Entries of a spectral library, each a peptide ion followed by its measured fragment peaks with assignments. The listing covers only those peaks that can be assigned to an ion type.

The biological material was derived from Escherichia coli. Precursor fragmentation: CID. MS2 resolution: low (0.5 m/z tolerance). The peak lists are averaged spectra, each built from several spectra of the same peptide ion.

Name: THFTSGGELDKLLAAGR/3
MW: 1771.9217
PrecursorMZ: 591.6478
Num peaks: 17
221.0 2 b2-H2O
239.1 10 b2
364.7 3 y7(2+)
374.2 6 y4
386.1 6 b3
487.2 8 b4 or y5
558.2 9 y16(3+)
571.6 23 y11(2+)
574.2 16 b5
644.0 10 y13(2+) or b12(2+)
694.5 23 y14(2+)
700.4 4 b13(2+)
728.4 2 y7
759.0 8 y15-H2O(2+)
768.1 100 y15(2+)
817.3 2 b8
1045.4 2 b10
Confidence in the match: confident, 99%

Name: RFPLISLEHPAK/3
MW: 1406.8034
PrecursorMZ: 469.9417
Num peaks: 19
304.3 11 b2
315.3 22 y3
347.8 12 y6(2+)
358.2 10 b6(2+)
391.4 60 y7(2+)
434.3 19 y4-H2O
514.3 100 b4
515.3 26 b4 M+1
547.4 50 b9(2+)
581.3 41 y5
582.4 14 y5 M+1
627.4 47 b5
628.4 12 b5 M+1
631.5 23 b11(2+)
694.4 21 y6
714.5 15 b6
781.4 62 y7
782.5 22 y7 M+1
956.5 8 b8
Confidence in the match: confident, 99%

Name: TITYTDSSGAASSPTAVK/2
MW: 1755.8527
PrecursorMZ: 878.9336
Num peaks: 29
515.3 63 y5
602.4 100 y6
603.4 20 y6 M+1
689.4 96 y7
690.4 22 y7 M+1
760.4 84 y8
761.4 21 y8 M+1
763.0 31 y16-H2O(2+)
772.0 48 y16(2+)
831.5 26 y9
851.3 28 b8-H2O
975.5 29 y11
997.3 25 b10
1062.5 26 y12
1068.4 35 b11
1069.4 12 b11 M+1
1137.4 33 b12-H2O
1138.4 12 b12-H2O M+1
1155.4 40 b12
1156.4 14 b12 M+1
1177.5 28 y13
1224.4 27 b13-H2O
1242.4 22 b13
1278.6 28 y14
1279.6 13 y14 M+1
1441.6 12 y15
1592.6 15 b17-H2O
1610.6 32 b17
1611.6 18 b17 M+1
Confidence in the match: confident, 99%